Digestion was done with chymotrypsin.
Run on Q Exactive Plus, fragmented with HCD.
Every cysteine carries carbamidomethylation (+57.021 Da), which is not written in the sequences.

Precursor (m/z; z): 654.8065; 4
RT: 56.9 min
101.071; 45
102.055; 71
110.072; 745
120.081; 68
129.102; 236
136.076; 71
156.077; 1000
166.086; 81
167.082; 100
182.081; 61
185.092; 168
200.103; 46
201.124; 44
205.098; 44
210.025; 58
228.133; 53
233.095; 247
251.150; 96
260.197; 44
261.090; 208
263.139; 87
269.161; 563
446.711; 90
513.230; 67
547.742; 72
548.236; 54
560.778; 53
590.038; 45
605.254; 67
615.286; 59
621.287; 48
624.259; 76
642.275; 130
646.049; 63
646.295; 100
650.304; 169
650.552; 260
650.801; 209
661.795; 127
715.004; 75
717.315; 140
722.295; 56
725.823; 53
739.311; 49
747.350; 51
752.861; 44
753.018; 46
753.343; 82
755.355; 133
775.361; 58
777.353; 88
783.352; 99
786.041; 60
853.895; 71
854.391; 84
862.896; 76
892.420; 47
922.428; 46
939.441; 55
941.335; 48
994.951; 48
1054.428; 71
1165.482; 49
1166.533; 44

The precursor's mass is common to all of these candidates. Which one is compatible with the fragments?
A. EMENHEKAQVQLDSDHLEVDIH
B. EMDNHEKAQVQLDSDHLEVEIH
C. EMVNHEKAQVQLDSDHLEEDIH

Option C. b and y ion matches: 5 for A, 5 for B and 20 for C.

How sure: very strong, 99%
Fragment assignments:
y1	156.077
y2	269.161
y4	513.230
y5	642.275
y6	755.355
y7	892.420
y7²⁺	446.711
y9²⁺	547.742
y10²⁺	605.254
y11²⁺	661.795
y12²⁺	725.823
y13²⁺	775.361
y18³⁺	715.004
y19³⁺	753.018
y20³⁺	786.041
b2	261.090
b8	939.441
b15²⁺	862.896
b16³⁺	621.287
b20³⁺	783.352
y2-H2O	251.150
y5-H2O	624.259
y12-NH3²⁺	717.315
y17-NH3²⁺	994.951
b6-H2O	722.295
b13-H2O²⁺	752.861
b15-H2O²⁺	853.895
b15-NH3²⁺	854.391
b16-H2O²⁺	922.428
a1	102.055
a2	233.095
parent-H2O⁴⁺	650.304
parent-NH3⁴⁺	650.552
int AQ	200.103
int QV	228.133
imm Q	101.071
imm H	110.072
parent-NH3⁴⁺ iso1	650.801